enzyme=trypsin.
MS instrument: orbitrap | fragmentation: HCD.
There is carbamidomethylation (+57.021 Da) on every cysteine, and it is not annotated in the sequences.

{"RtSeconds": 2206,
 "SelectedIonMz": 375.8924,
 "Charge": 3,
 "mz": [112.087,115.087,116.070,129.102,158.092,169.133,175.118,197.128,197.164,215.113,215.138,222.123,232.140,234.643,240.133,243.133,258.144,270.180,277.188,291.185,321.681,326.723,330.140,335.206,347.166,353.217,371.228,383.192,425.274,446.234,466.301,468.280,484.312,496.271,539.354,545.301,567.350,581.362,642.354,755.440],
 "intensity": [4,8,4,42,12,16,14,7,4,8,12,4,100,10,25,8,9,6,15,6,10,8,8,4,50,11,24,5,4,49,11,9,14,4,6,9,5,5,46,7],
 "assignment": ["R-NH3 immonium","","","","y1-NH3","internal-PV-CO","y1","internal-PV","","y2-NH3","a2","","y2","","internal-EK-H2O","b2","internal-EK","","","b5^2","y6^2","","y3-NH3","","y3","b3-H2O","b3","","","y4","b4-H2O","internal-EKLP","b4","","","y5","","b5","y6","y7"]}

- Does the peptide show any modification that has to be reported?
  The answer is no.

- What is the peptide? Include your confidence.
  IEKLPVVDGR (secure, 99%)

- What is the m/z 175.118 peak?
  m/z 175.118 is y1: the last residue (R), charge 1+.